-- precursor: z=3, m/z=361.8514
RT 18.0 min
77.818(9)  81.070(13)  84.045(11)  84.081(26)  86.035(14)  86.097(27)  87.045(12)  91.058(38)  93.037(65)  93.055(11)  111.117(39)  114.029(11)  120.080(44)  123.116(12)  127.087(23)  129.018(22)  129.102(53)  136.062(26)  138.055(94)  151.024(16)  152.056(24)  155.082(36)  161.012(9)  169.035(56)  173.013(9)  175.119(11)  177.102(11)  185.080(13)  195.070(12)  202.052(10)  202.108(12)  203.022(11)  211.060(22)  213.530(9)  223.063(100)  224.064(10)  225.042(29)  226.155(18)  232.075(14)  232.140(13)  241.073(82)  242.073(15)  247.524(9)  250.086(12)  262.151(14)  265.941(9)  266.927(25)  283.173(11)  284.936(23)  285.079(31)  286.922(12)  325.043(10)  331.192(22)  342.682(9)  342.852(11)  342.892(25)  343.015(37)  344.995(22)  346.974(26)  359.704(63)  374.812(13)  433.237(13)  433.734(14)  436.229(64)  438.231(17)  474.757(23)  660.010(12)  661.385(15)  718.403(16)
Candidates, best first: {"AM(ox)FGPKGFGR": 0.99}
Mods: oxidation on M2 | Precursor error: -0.7 ppm | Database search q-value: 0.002 | Precursor neutral mass: 1082.532 Da | Residues whose order the peaks leave open: A1-M2, P5-K6, G7-F8
Peak labels:
175.119 → y1
232.140 → y2
436.229 → y4
661.385 → y6
331.192 → y6++
718.403 → y7
359.704 → y7++
433.237 → y8++
155.082 → b2-CH4SO
84.081 → Imm-K-NH3
120.080 → Imm-F
433.734 → y8++ isotope

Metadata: Sample species: Homo sapiens. Experimental condition: material: kidney tumour tissue; clinical group: renal cell carcinoma; extract: HLA class I immunopeptides (W6/32 immunoprecipitation); fraction: 2. No protease step here; the peptides were measured undigested. These spectra were measured on Q Exactive HF.